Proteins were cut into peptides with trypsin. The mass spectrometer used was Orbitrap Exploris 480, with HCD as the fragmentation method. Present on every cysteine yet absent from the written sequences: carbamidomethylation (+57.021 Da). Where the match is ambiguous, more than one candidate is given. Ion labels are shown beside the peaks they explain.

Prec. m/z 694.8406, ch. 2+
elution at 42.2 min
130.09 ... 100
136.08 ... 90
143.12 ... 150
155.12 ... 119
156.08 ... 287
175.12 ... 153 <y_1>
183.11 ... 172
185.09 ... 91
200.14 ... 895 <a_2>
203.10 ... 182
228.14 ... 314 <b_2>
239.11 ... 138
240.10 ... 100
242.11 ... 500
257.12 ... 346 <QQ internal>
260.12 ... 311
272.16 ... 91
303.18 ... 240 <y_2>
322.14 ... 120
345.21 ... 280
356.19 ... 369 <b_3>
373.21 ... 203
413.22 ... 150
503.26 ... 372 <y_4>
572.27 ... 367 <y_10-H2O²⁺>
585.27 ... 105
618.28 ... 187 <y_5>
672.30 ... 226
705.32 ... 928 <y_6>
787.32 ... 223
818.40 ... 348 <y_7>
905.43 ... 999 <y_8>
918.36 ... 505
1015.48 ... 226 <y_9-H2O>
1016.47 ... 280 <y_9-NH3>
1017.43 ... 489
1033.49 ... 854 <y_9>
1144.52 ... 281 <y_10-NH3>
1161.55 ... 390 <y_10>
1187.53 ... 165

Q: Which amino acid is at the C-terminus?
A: That is arginine (R).

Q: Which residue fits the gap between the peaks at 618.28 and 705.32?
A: The gap equals 87.04 and corresponds to serine (S), which has a residue mass of 87.03.

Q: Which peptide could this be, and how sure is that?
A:
1) NLQQSISDAEQR (confidence 0.99)